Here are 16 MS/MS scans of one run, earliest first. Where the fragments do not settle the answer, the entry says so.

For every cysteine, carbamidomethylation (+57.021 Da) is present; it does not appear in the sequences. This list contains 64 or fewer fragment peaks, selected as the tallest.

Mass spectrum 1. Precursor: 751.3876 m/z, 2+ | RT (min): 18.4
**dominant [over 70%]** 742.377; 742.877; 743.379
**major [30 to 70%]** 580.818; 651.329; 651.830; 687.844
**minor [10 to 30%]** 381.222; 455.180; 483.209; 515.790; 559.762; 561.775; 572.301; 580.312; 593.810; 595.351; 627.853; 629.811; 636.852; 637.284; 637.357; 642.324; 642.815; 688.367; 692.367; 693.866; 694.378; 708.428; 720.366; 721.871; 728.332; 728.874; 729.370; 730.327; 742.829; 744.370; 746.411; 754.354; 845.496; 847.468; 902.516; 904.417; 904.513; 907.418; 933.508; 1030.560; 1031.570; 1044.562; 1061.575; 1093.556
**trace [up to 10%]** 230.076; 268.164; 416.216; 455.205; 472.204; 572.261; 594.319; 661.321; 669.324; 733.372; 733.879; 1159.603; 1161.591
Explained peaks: 688.367 = y5, 1031.570 = y8 +TEI, 1159.603 = y9 +Q, 580.312 = y9^2, 636.852 = y10^2 +L, 693.866 = y11^2 +N, 230.076 = b2 +DN, 572.261 = b5 +LQT, 627.853 = y10-18^2, 742.377 = precursor-18^2, 742.877 = precursor-17^2, 580.818 = y9^2 M+1, 637.357 = y10^2 M+1, 743.379 = precursor-17^2 M+1
Assignment: DNLQTEIVWQQK - outside chance

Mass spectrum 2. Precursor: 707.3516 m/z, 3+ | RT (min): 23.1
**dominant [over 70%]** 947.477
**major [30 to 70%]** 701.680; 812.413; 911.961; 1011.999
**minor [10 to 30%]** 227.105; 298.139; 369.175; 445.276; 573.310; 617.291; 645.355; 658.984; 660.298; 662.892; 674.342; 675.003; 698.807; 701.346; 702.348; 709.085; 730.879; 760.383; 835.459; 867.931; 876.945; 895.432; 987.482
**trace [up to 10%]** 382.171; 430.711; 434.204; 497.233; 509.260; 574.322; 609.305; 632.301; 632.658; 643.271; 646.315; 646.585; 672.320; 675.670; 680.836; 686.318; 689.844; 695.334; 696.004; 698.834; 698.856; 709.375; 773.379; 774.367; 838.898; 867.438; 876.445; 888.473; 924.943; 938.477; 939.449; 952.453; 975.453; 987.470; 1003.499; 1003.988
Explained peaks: no assignments
Assignment: no confident match

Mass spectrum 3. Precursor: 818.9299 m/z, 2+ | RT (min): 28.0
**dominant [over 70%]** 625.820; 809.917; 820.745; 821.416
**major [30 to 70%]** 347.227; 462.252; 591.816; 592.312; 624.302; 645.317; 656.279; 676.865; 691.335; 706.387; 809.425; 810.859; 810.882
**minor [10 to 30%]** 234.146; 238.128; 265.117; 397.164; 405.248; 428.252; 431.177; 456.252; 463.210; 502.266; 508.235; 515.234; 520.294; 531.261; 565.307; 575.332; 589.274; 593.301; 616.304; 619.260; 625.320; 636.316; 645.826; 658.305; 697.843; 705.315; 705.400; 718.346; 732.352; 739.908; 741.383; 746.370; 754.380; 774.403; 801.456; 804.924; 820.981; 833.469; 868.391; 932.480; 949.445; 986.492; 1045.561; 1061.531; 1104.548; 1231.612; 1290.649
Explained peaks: 234.146 = y2 +SK, 347.227 = y3 +I, 462.252 = y4 +D, 575.332 = y5 +I, 1231.612 = y11, 616.304 = y11^2, 697.843 = y12^2 +Y, 754.380 = y13^2 +L, 405.248 = b3 +KLY, 691.335 = b6 +NGD, 1061.531 = b9 +QEL, 531.261 = b9^2, 645.317 = b11^2 +ID, 502.266 = b4-17, 636.316 = b11-18^2, 809.425 = precursor-18^2, 809.917 = precursor-17^2
Assignment: KLYNGDQELIDISK via the M+1 peak - uncertain
Looks chimeric with: VGEGIHLTLNENSVR/2 at m/z 819.43, with 593.301 = b6, 706.387 = b7, 718.346 = y6, 1045.561 = y9

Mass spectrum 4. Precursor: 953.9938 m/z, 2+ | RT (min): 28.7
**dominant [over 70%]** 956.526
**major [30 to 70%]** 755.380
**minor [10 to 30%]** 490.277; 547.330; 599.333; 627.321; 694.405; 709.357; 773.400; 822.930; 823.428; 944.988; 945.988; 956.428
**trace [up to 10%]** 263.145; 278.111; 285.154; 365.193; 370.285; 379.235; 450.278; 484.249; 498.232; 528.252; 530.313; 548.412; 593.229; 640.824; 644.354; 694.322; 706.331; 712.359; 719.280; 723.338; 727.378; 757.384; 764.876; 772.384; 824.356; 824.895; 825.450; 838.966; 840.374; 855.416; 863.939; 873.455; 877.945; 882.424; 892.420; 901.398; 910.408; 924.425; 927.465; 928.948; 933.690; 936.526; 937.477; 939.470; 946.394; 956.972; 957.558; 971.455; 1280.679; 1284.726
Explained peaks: 450.278 = y3 +FKR, 547.330 = y4 +P, 694.405 = y5 +F, 936.526 = y7 +IE, 1280.679 = y10 +QSE, 640.824 = y10^2, 709.357 = y11^2 +H, 773.400 = y12^2 +Q, 822.930 = y13^2 +V, 627.321 = b5, 755.380 = b6 +Q, 971.455 = b8 +SE, 530.313 = y4-17, 764.876 = y12-17^2, 863.939 = y14-17^2, 944.988 = precursor-18^2, 365.193 = int. VQH, 823.428 = y13^2 M+1
Assignment: YVVQHQSEIEFPFKR - secure
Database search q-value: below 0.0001 | Residues whose order the peaks leave open: Y1-V2, S7-E8, I9-E10, F13-R15

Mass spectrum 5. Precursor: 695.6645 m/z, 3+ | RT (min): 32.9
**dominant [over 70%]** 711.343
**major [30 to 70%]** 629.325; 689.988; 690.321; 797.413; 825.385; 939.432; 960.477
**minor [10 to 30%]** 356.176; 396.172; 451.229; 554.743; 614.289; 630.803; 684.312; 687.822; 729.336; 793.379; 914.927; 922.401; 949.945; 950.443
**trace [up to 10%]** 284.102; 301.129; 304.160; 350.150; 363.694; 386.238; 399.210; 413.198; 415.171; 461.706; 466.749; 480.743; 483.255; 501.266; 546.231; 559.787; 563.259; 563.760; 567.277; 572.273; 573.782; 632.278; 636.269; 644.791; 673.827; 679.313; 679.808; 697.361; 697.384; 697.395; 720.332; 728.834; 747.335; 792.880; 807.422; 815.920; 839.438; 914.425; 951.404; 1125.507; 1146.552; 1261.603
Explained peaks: no assignments
Assignment: no confident match

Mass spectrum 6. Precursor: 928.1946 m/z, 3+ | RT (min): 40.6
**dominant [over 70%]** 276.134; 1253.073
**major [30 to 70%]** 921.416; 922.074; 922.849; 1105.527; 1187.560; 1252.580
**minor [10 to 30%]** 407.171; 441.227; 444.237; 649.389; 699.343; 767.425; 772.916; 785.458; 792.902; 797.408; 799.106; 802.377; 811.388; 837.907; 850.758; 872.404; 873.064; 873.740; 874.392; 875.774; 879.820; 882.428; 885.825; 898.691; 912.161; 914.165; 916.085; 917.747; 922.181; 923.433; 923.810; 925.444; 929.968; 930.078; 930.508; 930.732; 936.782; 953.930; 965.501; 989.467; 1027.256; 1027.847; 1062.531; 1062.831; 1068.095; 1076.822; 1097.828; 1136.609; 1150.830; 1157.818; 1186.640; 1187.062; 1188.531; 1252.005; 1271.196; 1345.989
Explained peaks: 649.389 = y5, 772.916 = y13^2, 1136.609 = y20^2, 1271.196 = y23^2 +GIV, 922.181 = precursor-18^3
Assignment: KIGIVTNQTGILSDKTHLVDFLLEK - uncertain

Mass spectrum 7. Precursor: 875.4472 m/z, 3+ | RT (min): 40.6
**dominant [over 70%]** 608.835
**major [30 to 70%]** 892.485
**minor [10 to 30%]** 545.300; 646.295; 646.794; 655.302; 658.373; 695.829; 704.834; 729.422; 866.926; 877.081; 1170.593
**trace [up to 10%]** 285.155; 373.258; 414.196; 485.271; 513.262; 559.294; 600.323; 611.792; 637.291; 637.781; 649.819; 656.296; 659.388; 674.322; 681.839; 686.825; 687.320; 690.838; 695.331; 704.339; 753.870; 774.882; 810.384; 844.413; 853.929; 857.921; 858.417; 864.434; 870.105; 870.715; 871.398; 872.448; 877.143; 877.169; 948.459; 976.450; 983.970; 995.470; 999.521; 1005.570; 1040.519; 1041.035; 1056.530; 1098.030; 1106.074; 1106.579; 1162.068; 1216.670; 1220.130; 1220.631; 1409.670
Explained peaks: no assignments
Assignment: unidentified

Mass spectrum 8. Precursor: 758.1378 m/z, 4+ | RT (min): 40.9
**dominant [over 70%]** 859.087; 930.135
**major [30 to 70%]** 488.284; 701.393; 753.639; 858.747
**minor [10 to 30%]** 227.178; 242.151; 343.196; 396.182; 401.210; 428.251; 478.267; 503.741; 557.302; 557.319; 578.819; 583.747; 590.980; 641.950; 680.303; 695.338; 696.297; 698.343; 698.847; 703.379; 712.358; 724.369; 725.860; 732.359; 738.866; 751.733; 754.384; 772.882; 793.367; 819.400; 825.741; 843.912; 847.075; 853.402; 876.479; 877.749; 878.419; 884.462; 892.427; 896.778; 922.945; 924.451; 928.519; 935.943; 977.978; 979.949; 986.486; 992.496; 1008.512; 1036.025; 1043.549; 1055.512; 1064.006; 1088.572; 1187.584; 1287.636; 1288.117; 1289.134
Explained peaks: no assignments
Assignment: none found

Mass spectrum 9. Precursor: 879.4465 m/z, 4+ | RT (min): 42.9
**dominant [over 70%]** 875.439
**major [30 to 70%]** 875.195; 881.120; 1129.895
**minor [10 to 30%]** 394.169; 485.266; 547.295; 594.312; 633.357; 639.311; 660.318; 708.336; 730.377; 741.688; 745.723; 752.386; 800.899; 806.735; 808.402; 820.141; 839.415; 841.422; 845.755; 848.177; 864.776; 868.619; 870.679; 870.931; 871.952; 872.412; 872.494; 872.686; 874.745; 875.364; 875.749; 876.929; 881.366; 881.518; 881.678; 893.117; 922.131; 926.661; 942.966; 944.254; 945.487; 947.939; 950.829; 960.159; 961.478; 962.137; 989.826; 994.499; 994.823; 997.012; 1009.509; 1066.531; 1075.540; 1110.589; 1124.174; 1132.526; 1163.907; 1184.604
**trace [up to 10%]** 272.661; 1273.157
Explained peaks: 639.311 = y7, 752.386 = y8 +L, 839.415 = y9 +S, 660.318 = y13^2, 961.478 = y26^3, 994.499 = y27^3 +V, 633.357 = b5, 871.952 = b14^2, 1066.531 = b27^3, 708.336 = y14-17^2, 730.377 = b6-17, 1132.526 = b9-17, 875.195 = precursor-17^4, 875.439 = precursor-17^4 M+1
Assignment: KYELVNTDWFSVLFRPSITQNHSLSFSGGGK - probable
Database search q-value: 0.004 | Residues whose order the peaks leave open: K1-L4, N6-F14, R15-I18, T19-H22, S25-S27, G28-K31

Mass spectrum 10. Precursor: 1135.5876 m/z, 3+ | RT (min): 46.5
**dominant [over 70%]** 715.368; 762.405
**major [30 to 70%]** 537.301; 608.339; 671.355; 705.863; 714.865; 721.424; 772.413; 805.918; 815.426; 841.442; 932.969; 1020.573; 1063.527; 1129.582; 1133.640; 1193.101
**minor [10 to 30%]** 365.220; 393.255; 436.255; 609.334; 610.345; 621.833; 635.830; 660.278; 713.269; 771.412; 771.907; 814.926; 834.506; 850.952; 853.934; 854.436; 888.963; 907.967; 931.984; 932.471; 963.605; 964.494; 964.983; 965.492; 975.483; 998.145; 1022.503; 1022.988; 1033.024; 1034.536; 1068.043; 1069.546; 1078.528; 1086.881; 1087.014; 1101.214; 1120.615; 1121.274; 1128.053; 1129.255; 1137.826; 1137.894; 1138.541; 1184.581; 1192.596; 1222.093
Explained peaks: no assignments
Assignment: no reliable match
Seems to contain ions of: VVGSDSDKIQQIASISANNDEVIGELIATAFAK/3 at m/z 1135.25, with 365.220 = y3, 436.255 = y4, 537.301 = y5, 608.339 = y6, 721.424 = y7, 834.506 = y8, 1020.573 = y10

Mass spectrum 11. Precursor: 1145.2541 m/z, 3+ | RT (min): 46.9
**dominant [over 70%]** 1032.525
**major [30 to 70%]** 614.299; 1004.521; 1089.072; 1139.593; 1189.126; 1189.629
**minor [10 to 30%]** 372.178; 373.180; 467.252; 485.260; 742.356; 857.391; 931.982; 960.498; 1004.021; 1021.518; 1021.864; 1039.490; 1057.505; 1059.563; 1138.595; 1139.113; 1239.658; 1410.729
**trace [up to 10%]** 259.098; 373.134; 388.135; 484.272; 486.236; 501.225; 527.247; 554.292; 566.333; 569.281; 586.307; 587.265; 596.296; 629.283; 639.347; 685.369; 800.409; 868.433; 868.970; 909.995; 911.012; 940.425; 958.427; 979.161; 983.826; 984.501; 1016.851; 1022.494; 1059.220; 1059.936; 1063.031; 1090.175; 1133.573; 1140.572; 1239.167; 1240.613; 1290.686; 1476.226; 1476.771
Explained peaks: 639.347 = y10^2, 931.982 = y16^2, 960.498 = y17^2 +G, 1004.021 = y18^2 +S, 1032.525 = y19^2 +G, 1089.072 = y20^2 +I, 1138.595 = y21^2 +V, 1189.126 = y22^2 +T, 1410.729 = y26^2, 1059.220 = y29^3 +ILE, 372.178 = b3 +EEI, 485.260 = b4 +L, 614.299 = b5 +E, 742.356 = b6 +Q, 857.391 = b7 +D, 958.427 = b8 +T, 1057.505 = b9 +V, 467.252 = b4-18, 596.296 = b5-18, 940.425 = b8-18, 1039.490 = b9-18, 1240.613 = b11-17, 586.307 = a5, 1139.593 = precursor-17^3, 373.134 = int. EQD, 484.272 = int. ILEQ, 1059.563 = y29^3 M+1, 1189.629 = y22^2 M+1
Assignment: EEILEQDTVTVIGSGQSAAEVFFDLLQNRPK - probable
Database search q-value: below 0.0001 | Residues whose order the peaks leave open: Q16-V21, F22-K31

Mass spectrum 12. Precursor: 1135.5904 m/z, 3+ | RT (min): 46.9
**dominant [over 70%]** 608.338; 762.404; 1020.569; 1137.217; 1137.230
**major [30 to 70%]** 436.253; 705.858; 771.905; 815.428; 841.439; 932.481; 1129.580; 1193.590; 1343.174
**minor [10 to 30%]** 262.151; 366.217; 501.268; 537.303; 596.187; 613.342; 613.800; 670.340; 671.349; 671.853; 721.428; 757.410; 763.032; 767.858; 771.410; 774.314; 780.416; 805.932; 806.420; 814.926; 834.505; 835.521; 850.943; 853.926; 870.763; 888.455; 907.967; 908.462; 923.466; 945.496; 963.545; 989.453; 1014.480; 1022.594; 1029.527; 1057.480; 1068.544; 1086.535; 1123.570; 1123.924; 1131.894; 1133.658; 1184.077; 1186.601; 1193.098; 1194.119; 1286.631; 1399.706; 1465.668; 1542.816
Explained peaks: no assignments
Assignment: unknown
Seems to contain ions of: VVGSDSDKIQQIASISANNDEVIGELIATAFAK/3 at m/z 1135.25, with 436.253 = y4, 537.303 = y5, 608.338 = y6, 721.428 = y7, 834.505 = y8, 963.545 = y9, 1020.569 = y10, 1029.527 = b10, 1133.658 = y11

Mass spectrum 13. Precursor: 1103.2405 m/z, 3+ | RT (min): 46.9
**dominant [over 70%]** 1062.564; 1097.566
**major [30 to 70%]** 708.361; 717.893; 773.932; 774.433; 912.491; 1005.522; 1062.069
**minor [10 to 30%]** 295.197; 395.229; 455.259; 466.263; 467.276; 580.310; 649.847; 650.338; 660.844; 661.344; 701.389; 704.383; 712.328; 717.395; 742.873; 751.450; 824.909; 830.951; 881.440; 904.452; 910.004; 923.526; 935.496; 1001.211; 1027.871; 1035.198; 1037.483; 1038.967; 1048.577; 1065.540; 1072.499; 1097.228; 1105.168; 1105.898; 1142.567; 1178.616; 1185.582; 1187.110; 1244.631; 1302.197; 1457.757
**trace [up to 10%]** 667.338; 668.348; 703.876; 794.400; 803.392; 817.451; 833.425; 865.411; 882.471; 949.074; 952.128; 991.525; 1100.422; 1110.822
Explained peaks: no assignments
Assignment: no reliable match

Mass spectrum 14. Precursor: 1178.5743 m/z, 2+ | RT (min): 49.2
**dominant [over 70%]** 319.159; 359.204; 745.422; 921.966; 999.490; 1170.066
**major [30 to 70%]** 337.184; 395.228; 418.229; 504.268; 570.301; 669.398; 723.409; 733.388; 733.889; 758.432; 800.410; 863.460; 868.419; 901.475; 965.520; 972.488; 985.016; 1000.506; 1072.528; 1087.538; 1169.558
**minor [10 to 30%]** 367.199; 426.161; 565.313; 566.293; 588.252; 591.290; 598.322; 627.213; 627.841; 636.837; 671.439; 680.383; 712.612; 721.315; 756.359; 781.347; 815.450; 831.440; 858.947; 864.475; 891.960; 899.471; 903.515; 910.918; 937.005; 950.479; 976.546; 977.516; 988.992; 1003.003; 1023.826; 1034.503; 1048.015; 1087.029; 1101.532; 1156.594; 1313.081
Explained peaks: no assignments
Assignment: none found

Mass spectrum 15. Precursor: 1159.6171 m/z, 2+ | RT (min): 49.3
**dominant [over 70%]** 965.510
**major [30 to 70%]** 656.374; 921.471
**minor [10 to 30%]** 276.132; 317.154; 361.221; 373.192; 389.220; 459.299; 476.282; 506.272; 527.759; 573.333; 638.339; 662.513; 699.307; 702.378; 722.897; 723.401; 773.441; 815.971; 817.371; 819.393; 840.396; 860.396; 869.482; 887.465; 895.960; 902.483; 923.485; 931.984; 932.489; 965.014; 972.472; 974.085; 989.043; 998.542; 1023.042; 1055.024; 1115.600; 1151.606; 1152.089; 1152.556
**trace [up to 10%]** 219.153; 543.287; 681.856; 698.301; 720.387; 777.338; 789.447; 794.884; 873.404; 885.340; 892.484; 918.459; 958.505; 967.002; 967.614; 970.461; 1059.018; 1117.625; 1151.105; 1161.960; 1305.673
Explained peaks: 638.339 = y5, 998.542 = y8 +VNF, 819.393 = b8, 932.489 = b9 +L, 902.483 = y15-17^2, 1151.105 = precursor-17^2, 1151.606 = precursor-17^2 M+1
Assignment: VIGNNFSSLIQFVNFYTNLK - uncertain / GFALPAVNVTGSSTINGVLETAAK via the M+1 peak - outside chance
More than one peptide fits the precursor and some of the fragments.

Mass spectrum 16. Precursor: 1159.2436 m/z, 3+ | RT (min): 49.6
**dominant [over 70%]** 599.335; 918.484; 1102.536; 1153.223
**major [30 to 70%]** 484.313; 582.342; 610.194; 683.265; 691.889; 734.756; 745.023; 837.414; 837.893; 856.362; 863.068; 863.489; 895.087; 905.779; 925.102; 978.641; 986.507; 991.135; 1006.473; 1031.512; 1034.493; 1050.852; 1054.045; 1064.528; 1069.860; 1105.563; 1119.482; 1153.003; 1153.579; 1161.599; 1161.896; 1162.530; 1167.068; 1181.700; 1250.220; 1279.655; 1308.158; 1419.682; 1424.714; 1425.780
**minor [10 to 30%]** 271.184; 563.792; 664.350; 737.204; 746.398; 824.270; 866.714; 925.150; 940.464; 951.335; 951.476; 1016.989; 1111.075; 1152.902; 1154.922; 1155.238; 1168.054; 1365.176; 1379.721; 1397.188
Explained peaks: no assignments
Assignment: not identified

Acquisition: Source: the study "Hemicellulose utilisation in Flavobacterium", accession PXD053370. The sample material stems from Flavobacterium sp. F52. Sample conditions: strain: DSM2064 (UW101); material: whole cells; medium: minimal A medium with glucose. Enzyme: trypsin. The experiment used Orbitrap Fusion as its mass spectrometer.